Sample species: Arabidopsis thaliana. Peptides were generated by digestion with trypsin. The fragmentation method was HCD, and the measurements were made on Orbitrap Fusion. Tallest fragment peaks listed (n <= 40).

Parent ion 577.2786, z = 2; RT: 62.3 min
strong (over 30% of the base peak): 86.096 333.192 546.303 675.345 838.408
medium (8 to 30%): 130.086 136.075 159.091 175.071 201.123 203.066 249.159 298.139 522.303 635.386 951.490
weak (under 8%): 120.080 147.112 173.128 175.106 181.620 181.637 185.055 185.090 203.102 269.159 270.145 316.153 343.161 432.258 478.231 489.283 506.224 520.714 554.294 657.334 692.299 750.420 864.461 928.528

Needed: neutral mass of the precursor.
It comes to 1152.543 Da, via (m/z − 1.00728) × 2.

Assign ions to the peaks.
* 147.112 = y1 +K
* 333.192 = y2 +W
* 432.258 = y3 +V
* 489.283 = y4 +G
* 546.303 = y5 +G
* 675.345 = y6 +E
* 838.408 = y7 +Y
* 951.490 = y8 +I
* 203.066 = b2 +DS
* 316.153 = b3 +I
* 130.086 = y1-NH3
* 657.334 = y6-H2O
* 185.055 = b2-H2O
* 298.139 = b3-H2O
* 175.071 = a2
* 173.128 = internal SI-CO
* 201.123 = internal SI
* 343.161 = internal EGGV
* 86.096 = immonium L/I
* 136.075 = immonium Y
* 159.091 = immonium W

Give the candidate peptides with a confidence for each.
DSIYEGGVWK
Chance of being right: 99%

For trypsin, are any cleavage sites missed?
No missed cleavages.

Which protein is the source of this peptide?
Ubiquitin-conjugating enzyme E2 5 (UBC5, P42749), residues 41 to 50; it is shared, with other genes numbering 1.

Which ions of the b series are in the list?
b2 and b3.